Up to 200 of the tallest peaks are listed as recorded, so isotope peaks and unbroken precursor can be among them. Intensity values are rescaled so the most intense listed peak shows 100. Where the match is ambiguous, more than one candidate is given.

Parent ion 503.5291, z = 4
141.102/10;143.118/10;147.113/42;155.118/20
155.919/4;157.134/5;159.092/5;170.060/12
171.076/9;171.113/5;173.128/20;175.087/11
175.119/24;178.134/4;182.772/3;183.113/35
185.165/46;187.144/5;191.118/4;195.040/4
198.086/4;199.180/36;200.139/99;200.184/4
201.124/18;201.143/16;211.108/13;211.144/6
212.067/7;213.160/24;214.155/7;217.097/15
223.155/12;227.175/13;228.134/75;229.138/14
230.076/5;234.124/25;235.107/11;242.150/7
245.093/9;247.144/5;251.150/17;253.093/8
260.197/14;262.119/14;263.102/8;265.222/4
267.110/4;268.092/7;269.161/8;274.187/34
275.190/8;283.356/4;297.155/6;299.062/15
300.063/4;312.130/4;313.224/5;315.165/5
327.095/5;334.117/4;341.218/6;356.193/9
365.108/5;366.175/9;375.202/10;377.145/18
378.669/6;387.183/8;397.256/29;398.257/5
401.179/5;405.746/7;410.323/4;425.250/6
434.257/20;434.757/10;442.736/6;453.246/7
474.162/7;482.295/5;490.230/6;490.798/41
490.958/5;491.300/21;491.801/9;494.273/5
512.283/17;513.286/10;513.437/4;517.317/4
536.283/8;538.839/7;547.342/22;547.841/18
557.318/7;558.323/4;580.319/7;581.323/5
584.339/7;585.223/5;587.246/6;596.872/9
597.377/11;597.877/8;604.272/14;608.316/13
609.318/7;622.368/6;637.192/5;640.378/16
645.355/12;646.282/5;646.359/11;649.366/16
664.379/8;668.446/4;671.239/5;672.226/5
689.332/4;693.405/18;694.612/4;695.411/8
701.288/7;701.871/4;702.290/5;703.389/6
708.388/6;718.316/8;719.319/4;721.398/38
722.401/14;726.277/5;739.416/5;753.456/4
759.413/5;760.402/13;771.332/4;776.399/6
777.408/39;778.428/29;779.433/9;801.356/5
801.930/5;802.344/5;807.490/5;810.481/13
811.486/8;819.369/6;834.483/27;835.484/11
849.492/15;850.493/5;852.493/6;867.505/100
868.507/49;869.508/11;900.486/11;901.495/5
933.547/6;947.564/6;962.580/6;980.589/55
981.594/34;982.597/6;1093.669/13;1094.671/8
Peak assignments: int LG-28 at 143.12, y1 at 147.11, int LG at 171.11, int TV-28 at 173.13, int TV-18 at 183.11, int VI-28 at 185.17, int IL-28 at 199.18, a2 at 200.14, int IL-28 13C at 200.18, int TV at 201.12, a2 13C at 201.14, b2-17 at 211.11, int VI at 213.16, int HI-28 at 223.16, int IL at 227.18, b2 at 228.13, b2 13C at 229.14, int DN at 230.08, int NF-28 at 234.12, int FD-28 at 235.11, int HI at 251.15, int DH at 253.09, y2 at 260.20, int NF at 262.12, int FD at 263.10, int NTV-18 at 297.16, int NTV at 315.17, int ILGG at 341.22, int DHI at 366.18, b3 at 375.20, int NFD at 377.15, y3 at 397.26, y3 13C at 398.26, y7^2 at 405.75, y8-18^2 at 425.25, y8^2 at 434.26, y8^2 13C at 434.76, b4 at 490.23, y9^2 at 490.80, y9^2 13C at 491.30, y9^2 13C2 at 491.80, y4-18 at 494.27, y4 at 512.28, y4 13C at 513.29, y10^2 at 547.34, y10^2 13C at 547.84, b5-17 at 587.25, y11^2 at 596.87, y11^2 13C at 597.38, y11^2 13C2 at 597.88, b5 at 604.27, y5-18 at 622.37, y5 at 640.38, y13-18^2 at 695.41, b6-17 at 701.29, b6-17 13C at 702.29, b6 at 718.32, b6 13C at 719.32, y6 at 753.46, b7-18 at 801.36, b7-17 at 802.34, y7 at 810.48, y7 13C at 811.49, b7 at 819.37, y8-18 at 849.49, y8-18 13C at 850.49, y8 at 867.51, y8 13C at 868.51, y8 13C2 at 869.51, y9-18 at 962.58, y9 at 980.59, y9 13C at 981.59, y9 13C2 at 982.60, y10 at 1093.67, y10 13C at 1094.67
Leading candidate: INFDNNTVILGGLKDHIK
Conf.: confident, 99%
PTMs: none; Elemental formula: C90H147N25O27; Error: -1.3 ppm; Explained intensity: 62%; Bonds covered: 16 of 17; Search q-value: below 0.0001; Order not shown by the fragments: I1-N2

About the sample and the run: The biological material was derived from Dicentrarchus labrax. Sample details: material: liver; time: 85 days of feeding. Protein cleavage by trypsin. Measured on Q Exactive.